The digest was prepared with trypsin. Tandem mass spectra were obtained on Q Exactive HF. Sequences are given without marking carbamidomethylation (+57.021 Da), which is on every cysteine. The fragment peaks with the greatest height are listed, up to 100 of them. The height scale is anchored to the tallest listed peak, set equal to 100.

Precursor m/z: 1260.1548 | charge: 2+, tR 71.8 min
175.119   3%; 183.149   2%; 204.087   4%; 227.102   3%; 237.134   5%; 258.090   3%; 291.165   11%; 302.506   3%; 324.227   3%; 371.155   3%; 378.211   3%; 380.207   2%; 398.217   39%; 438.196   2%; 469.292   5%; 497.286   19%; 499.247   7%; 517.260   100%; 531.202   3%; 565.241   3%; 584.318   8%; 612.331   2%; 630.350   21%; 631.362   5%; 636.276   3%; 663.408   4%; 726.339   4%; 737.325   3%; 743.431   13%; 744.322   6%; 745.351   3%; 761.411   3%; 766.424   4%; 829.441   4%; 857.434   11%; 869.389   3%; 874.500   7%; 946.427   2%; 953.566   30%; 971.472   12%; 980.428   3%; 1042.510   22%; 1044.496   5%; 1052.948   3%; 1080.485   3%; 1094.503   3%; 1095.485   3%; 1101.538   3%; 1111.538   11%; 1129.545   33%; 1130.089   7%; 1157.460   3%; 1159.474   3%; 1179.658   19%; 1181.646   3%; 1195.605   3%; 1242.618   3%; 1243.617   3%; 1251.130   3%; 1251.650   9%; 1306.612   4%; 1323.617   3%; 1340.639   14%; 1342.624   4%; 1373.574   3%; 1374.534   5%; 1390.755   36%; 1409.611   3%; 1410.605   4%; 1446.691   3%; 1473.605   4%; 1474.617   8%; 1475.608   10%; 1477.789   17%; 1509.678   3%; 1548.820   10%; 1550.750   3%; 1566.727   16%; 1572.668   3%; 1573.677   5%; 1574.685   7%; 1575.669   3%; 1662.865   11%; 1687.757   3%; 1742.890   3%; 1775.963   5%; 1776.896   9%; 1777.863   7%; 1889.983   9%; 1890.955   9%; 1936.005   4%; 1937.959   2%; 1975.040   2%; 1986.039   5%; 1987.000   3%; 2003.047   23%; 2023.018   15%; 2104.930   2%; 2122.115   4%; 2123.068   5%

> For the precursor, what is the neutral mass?
Result 2518.295 Da; calc: (m/z − 1.00728) × 2.

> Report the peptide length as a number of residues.
23 amino acid residues.

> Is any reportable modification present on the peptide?
No, nothing to report.

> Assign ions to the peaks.
227.10 (PE internal), 237.13 (HV internal), 291.17 (y(3)), 324.23 (PIL internal), 371.16 (PEGS internal), 380.21 (b(3)-H2O), 398.22 (b(3)), 438.20 (PNPE internal), 469.29 (a(4)), 497.29 (b(4)), 499.25 (y(5)-H2O), 517.26 (y(5)), 584.32 (b(5)), 612.33 (y(6)-H2O), 630.35 (y(6)), 663.41 (PEPILL internal), 726.34 (b(6)-H2O), 743.43 (y(7)), 829.44 (a(7)), 857.43 (b(7)), 953.57 (y(9)), 971.47 (b(8)), 1042.51 (b(9)), 1111.54 (b(10)-H2O), 1129.55 (b(10)), 1130.09 (y(21)^2+), 1179.66 (y(11)), 1251.13 (p-H2O^2+), 1251.65 (p-NH3^2+), 1323.62 (b(12)-NH3), 1340.64 (b(12)), 1390.76 (y(13)), 1477.79 (y(14)), 1548.82 (y(15)), 1566.73 (b(14)), 1662.87 (y(16)), 1775.96 (y(17)), 1776.90 (b(16)), 1889.98 (b(17)), 1936.01 (y(18)), 1975.04 (a(18)), 1986.04 (b(18)-NH3), 2003.05 (b(18)), 2023.02 (y(19)), 2122.12 (y(20))

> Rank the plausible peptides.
{"FIHVSCLNASPNPEPILLPEGSK": "confident"}

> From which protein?
NADH dehydrogenase [ubiquinone] 1 alpha subcomplex subunit 9, mitochondrial (100117594, A0A7M6W8F5), residues 168 to 190.

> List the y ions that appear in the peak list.
y3, y5, y6, y7, y9, y11, y13, y14, y15, y16, y17, y18, y19, y20 and y21.

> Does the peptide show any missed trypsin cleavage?
There are none.